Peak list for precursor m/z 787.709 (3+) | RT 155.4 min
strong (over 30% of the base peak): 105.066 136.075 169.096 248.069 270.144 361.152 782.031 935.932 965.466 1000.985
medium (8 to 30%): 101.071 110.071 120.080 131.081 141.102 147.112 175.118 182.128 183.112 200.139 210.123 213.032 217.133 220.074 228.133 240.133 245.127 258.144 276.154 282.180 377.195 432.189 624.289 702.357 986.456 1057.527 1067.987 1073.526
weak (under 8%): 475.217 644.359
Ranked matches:
1) SC[Carbamidomethyl]IAPALFFDQTHDNPSAIEK | 90%
PTMs: carbamidomethylation on C2
Matched intensity: 56%
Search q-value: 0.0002
Precursor neutral mass: 2360.105 Da
Order not fixed by the main ion series: S1-C2, P5-N15, P16-I19
Peak labels: immonium Q (101.071), immonium H (110.071), immonium F (120.080), internal AP-CO (141.102), y1 (147.112), internal AP (169.096), a2 (220.074), internal APA (240.133), b2 (248.069), y2-H2O (258.144), y2 (276.154), internal IAP (282.180), b3 (361.152), b4 (432.189), y6 (644.359), prec-NH3+++ (782.031), y17++ (965.466), y18++ (1000.985), y19++ (1057.527)

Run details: This sample is of Brugia malayi origin. Recorded for this sample: material: whole worms; time: adult male; treatment: PNGase F deglycosylation in 18O water; extract: total tryptic peptides (no enrichment). Peptides were produced with trypsin as the protease. The measurements were made on Q Exactive.